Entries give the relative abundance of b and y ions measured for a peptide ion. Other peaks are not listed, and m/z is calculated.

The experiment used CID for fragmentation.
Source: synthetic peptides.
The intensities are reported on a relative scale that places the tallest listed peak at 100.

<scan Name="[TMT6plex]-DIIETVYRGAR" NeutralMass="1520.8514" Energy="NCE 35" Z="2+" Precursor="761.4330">
<peak_mz>303.178 345.197 411.733 458.281 459.279 476.254 532.796 571.365 589.338 610.348 622.342 638.859 674.377 700.408 721.410 801.456 822.458 900.524 951.501 1063.587 1064.585 1177.669 1219.688 1276.710 1347.747</peak_mz>
<y>11 59 7 22 11 4 22 19 100 15 7 7 33 44 33 7 26 11 11 7 15 19 7 4 22</y>
<assignment>"y3" "b1" "y7++" "b2" "y4" "y8++" "y9++" "b3" "y10++" "b8++" "y5" "b9++" "b10++" "b4" "y6" "b5" "y7" "b6" "y8" "b7" "y9" "y10" "b8" "b9" "b10"</assignment>
</scan>

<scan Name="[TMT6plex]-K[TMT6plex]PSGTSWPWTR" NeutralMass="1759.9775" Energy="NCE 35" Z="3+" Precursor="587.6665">
<peak_mz>175.119 276.167 280.153 294.218 342.744 386.260 414.771 462.246 465.295 495.743 508.811 539.259 559.299 601.850 650.377 684.481 743.416 745.378 771.513 793.940 832.410 929.582 933.458 990.479 1016.614 1077.511 1174.564 1202.693</peak_mz>
<y>8 4 69 55 4 14 14 6 31 8 65 4 100 65 8 4 45 18 16 49 16 4 8 12 16 10 75 12</y>
<assignment>"y1" "y2" "y4++" "b1++" "b2++" "b3++" "b4++" "y3" "b5++" "y8++" "b6++" "y9++" "y4" "b7++" "b8++" "b2" "b9++" "y5" "b3" "b10++" "y6" "b5" "y7" "y8" "b6" "y9" "y10" "b7"</assignment>
</scan>

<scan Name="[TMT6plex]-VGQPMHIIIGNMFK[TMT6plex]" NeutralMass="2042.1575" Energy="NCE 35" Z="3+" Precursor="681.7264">
<peak_mz>376.276 440.239 469.770 496.781 514.319 523.344 553.323 582.854 609.865 611.371 638.376 651.384 654.385 695.397 742.412 760.918 765.430 768.428 825.449 834.452 857.970 879.471 938.533 992.555 1051.617 1105.639 1164.701</peak_mz>
<y>27 92 2 100 8 42 65 2 66 4 31 8 16 27 18 50 1 21 55 13 3 7 31 3 18 2 3</y>
<assignment>"y1" "b6++" "y6++" "b7++" "b3" "y2" "b8++" "y8++" "b9++" "b4" "b10++" "y9++" "y3" "b11++" "b5" "b12++" "y11++" "y4" "y5" "b13++" "y13++" "b6" "y6" "b7" "y7" "b8" "y8"</assignment>
</scan>

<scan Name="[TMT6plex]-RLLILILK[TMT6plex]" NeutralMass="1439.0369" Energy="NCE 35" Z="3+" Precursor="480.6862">
<peak_mz>188.642 193.639 245.184 250.181 301.726 306.723 358.268 363.265 376.276 386.271 414.810 419.807 471.352 476.349 489.360 499.355 532.891 602.444 612.439 715.528 725.523 828.612 838.608 951.692</peak_mz>
<y>12 3 3 4 3 7 6 24 91 7 13 62 49 3 100 8 38 35 8 11 7 1 22 4</y>
<assignment>"y1++" "b1++" "y2++" "b2++" "y3++" "b3++" "y4++" "b4++" "y1" "b1" "y5++" "b5++" "y6++" "b6++" "y2" "b2" "b7++" "y3" "b3" "y4" "b4" "y5" "b5" "b6"</assignment>
</scan>

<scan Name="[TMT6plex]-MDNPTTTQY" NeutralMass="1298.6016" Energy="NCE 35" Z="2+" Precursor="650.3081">
<peak_mz>310.140 361.211 411.187 476.238 512.235 590.281 613.283 687.333 710.336 788.381 824.378 889.429 939.405 990.476 1118.535</peak_mz>
<y>19 4 29 5 12 29 4 1 16 29 4 100 3 43 3</y>
<assignment>"y2" "b1" "y3" "b2" "y4" "b3" "y5" "b4" "y6" "b5" "y7" "b6" "y8" "b7" "b8"</assignment>
</scan>

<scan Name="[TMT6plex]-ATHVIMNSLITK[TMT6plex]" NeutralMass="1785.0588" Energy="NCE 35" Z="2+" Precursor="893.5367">
<peak_mz>301.207 376.276 402.255 441.757 452.787 477.323 539.314 542.295 574.849 590.407 598.837 624.383 638.382 655.379 703.492 705.902 743.437 751.466 790.524 882.507 904.567 996.550 1035.607 1083.582 1148.691 1196.666 1247.760 1309.750 1384.818 1410.798 1485.866</peak_mz>
<y>18 100 24 6 6 59 35 6 6 35 29 12 35 12 35 6 29 53 35 47 29 29 47 6 94 18 24 18 18 29 12</y>
<assignment>"b1" "y1" "b2" "b6++" "y6++" "y2" "b3" "b8++" "y8++" "y3" "b9++" "y9++" "b4" "b10++" "y4" "b11++" "y11++" "b5" "y5" "b6" "y6" "b7" "y7" "b8" "y8" "b9" "y9" "b10" "y10" "b11" "y11"</assignment>
</scan>

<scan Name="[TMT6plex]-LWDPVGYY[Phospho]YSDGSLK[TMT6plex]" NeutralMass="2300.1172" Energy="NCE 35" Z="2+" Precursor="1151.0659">
<peak_mz>343.254 376.276 489.360 529.334 576.392 633.413 644.361 741.413 748.440 835.472 840.482 897.503 998.536 1060.567 1241.565 1303.596 1404.629 1461.650 1560.719 1657.771 1668.719 1772.798 1925.856 1958.877</peak_mz>
<y>4 100 2 5 1 21 62 2 1 2 6 2 3 4 2 2 1 11 5 38 11 2 1 2</y>
<assignment>"b1" "y1" "y2" "b2" "y3" "y4" "b3" "b4" "y5" "y6" "b5" "b6" "y7" "b7" "y8" "b8" "y9" "y10" "y11" "y12" "b11" "y13" "b14" "y14"</assignment>
</scan>

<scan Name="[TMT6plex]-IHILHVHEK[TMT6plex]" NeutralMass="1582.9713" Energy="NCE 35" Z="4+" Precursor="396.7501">
<peak_mz>188.642 214.797 240.660 247.820 253.163 281.852 293.506 297.202 321.692 331.201 343.254 353.744 360.561 368.896 371.226 376.276 403.575 414.582 422.274 439.756 471.808 480.313 496.298 505.318 540.337 552.840 593.397 604.859 621.369 642.377 706.481 741.446 942.609</peak_mz>
<y>1 1 26 24 2 3 9 22 32 13 18 16 27 60 26 92 8 8 21 38 19 76 100 39 18 39 11 4 2 19 8 6 1</y>
<assignment>"y1++" "y3+++" "b2++" "y4+++" "y2++" "b5+++" "y5+++" "b3++" "y3++" "y6+++" "b1" "b4++" "b7+++" "y7+++" "y4++" "y1" "b8+++" "y8+++" "b5++" "y5++" "b6++" "b2" "y6++" "y2" "b7++" "y7++" "b3" "b8++" "y8++" "y3" "b4" "y4" "b6"</assignment>
</scan>

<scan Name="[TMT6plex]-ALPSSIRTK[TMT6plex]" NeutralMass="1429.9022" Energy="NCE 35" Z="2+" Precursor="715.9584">
<peak_mz>301.207 376.276 414.291 417.274 477.323 509.316 511.344 528.324 565.858 598.376 633.424 685.408 746.509 798.492 833.541 920.573 954.593 1017.625 1055.641 1130.709</peak_mz>
<y>40 19 49 2 11 9 2 4 7 6 5 30 4 4 3 4 3 100 4 22</y>
<assignment>"b1" "y1" "b2" "y5++" "y2" "y7++" "b3" "b8++" "y8++" "b4" "y3" "b5" "y4" "b6" "y5" "y6" "b7" "y7" "b8" "y8"</assignment>
</scan>

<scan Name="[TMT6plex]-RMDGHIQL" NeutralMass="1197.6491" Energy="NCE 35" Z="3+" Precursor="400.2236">
<peak_mz>132.102 260.160 316.673 373.245 386.271 413.713 470.255 534.285</peak_mz>
<y>6 6 9 40 6 77 77 100</y>
<assignment>"y1" "y2" "b3++" "y3" "b1" "b5++" "b6++" "b7++"</assignment>
</scan>

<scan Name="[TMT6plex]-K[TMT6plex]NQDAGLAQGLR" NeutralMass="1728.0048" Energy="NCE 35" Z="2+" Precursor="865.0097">
<peak_mz>345.224 473.283 536.811 544.320 587.428 593.353 628.872 657.404 692.901 701.471 714.426 721.412 777.954 785.463 829.530 900.490 944.557 1015.594 1028.548 1072.615 1142.591 1185.699 1256.736 1384.795 1441.816 1554.900</peak_mz>
<y>1 7 4 4 7 6 7 2 11 5 4 13 9 100 6 4 85 4 3 2 11 5 4 3 2 7</y>
<assignment>"y3" "y4" "b6++" "y5" "b1" "b7++" "b8++" "y6" "b9++" "b2" "y7" "b10++" "b11++" "y8" "b3" "y9" "b4" "b5" "y10" "b6" "y11" "b7" "b8" "b9" "b10" "b11"</assignment>
</scan>